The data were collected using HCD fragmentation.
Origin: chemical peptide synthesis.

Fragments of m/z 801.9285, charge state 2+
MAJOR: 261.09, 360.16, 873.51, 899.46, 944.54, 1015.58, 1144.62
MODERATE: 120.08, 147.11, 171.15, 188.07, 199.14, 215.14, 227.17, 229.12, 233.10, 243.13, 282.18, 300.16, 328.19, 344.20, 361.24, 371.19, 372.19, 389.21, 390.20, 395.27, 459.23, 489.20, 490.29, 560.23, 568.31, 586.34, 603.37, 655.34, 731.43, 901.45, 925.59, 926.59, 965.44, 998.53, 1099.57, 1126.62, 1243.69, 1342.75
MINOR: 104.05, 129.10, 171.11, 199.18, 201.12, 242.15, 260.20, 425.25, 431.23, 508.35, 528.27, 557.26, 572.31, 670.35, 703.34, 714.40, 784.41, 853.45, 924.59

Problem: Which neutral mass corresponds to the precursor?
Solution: 1601.842 Da = 2 × (m/z − 1.00728).

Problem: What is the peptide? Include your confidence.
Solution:
1. MEVVEAAAAQLETLK | 90%

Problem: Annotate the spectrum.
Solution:
147.11: y1
260.20: y2
361.24: y3
490.29: y4
603.37: y5
731.43: y6
873.51: y8
944.54: y9
1015.58: y10
1144.62: y11
1243.69: y12
1342.75: y13
261.09: b2
360.16: b3
459.23: b4
129.10: y1-H2O
714.40: y6-NH3
1126.62: y11-H2O
233.10: a2
431.23: a4
171.15: int(VV-CO)
199.14: int(VV)
201.12: int(EV-CO)
215.14: int(TL)
229.12: int(EV)
242.15: int(QL)
243.13: int(LE)
300.16: int(VEA)
328.19: int(EVV)
371.19: int(QLE)
104.05: immonium M

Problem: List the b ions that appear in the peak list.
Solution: b2, b3 and b4.